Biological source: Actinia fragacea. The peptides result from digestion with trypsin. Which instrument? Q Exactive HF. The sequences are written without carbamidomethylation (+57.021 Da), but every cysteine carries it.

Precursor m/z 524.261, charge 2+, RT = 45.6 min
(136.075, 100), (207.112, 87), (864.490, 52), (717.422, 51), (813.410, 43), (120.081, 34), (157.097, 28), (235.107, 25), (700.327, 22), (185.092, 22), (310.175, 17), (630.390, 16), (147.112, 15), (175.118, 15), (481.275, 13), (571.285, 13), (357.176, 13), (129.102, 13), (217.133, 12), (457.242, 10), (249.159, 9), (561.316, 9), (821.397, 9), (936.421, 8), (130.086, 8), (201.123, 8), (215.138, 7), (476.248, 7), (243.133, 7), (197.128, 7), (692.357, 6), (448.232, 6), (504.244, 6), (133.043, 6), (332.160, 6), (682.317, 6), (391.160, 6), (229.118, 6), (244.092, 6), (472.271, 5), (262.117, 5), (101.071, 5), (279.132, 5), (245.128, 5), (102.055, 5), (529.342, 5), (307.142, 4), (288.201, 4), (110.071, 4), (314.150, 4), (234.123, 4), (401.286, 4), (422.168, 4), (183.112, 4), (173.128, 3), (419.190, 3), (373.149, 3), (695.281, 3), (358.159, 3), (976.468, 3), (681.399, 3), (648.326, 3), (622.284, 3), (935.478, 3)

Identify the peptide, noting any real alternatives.
  AYLENFYK [very strong]

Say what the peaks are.
- 102.055: E immonium
- 120.081: F immonium
- 129.102: y1-H2O
- 130.086: y1-NH3
- 136.075: Y immonium
- 147.112: y1
- 207.112: a2
- 215.138: int. LE-CO
- 234.123: int. NF-CO
- 235.107: b2
- 243.133: int. LE
- 244.092: int. EN
- 262.117: int. NF
- 310.175: y2
- 357.176: int. LEN
- 373.149: int. ENF-H2O
- 391.160: int. ENF
- 457.242: y3
- 504.244: int. LENF
- 571.285: y4
- 682.317: y5-H2O
- 700.327: y5
- 813.410: y6
- 976.468: y7
Probably co-isolated: SPFSTQLIR, 2+, precursor 524.79. Ions: y1 175.118, b2 185.092, y2 288.201, b3 332.160, y3 401.286, b4 419.190, y4 529.342, y5 630.390, y6 717.422, y7 864.490